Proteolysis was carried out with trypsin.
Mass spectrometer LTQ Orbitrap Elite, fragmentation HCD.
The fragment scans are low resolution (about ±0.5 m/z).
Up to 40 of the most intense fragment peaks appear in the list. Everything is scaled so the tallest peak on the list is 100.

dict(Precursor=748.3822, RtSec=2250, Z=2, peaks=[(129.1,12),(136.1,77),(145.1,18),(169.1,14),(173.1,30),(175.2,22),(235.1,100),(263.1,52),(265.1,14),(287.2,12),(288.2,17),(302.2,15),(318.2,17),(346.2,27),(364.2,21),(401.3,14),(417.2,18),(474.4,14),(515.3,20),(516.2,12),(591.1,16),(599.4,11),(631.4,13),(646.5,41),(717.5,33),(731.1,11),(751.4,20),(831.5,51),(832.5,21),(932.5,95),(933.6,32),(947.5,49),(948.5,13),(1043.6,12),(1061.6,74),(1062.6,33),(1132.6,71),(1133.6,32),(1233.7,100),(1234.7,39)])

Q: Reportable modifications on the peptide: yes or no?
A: No reportable modification.

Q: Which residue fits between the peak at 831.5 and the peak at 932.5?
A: Difference 101.0, in line with threonine (T) (residue mass 101.0).

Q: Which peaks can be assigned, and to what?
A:
immonium Y: 136.1
y1: 175.2
a2: 235.1
b2: 263.1
y2: 288.2
b3-H2O: 346.2
b3: 364.2
y3: 401.3
b4-H2O: 417.2
y4: 515.3
y5: 646.5
y6: 717.5
a7: 751.4
y7: 831.5
y7 iso1: 832.5
y8: 932.5
y8 iso1: 933.6
y9-H2O: 1043.6
y9: 1061.6
y9 iso1: 1062.6
y10: 1132.6
y10 iso1: 1133.6
y11: 1233.7
y11 iso1: 1234.7

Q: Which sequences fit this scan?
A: VYTAETNAMNILR
How sure: 0.99

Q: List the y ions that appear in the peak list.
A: y1, y2, y3, y4, y5, y6, y7, y8, y9, y10 and y11.

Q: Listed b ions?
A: b2 and b3.

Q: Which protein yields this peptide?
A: Ribonuclease G (Ccel_1319, B8I175, Ruminiclostridium cellulolyticum), residues 416 to 428.